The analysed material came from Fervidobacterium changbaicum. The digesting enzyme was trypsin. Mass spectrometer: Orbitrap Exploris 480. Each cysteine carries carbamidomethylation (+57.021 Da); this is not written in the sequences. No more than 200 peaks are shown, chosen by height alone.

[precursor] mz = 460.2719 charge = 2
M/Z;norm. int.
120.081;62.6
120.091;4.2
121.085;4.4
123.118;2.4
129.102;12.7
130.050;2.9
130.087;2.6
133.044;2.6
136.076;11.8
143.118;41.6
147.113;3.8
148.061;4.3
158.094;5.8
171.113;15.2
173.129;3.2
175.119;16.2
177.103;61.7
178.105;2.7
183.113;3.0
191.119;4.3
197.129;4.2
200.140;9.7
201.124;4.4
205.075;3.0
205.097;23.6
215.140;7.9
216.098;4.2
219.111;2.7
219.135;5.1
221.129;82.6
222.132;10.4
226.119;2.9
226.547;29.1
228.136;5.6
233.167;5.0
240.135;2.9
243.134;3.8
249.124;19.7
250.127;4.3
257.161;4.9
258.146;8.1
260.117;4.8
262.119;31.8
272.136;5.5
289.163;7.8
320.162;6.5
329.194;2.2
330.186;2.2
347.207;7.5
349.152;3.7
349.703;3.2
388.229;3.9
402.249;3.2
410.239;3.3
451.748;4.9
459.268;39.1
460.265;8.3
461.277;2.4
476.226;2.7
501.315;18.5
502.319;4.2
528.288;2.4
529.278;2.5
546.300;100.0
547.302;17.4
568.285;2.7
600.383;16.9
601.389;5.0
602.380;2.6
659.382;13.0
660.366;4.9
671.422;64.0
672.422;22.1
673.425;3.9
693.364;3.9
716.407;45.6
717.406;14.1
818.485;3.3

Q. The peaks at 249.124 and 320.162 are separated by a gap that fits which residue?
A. Subtraction gives 71.038, which matches the residue mass of alanine (A) (71.037).

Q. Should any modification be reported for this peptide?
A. Nope.

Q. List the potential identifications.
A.
#1 TFAVINVR (prob. 98%)

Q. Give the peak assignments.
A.
175.119 y1
388.229 y3
501.315 y4
600.383 y5
671.422 y6
818.485 y7
249.124 b2
320.162 b3
158.094 y1-NH3
257.161 y2-NH3
221.129 a2
120.081 F immonium
121.085 F immonium 13C
222.132 a2 13C
250.127 b2 13C
502.319 y4 13C
601.389 y5 13C
672.422 y6 13C
673.425 y6 13C2

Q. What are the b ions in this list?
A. b2 and b3.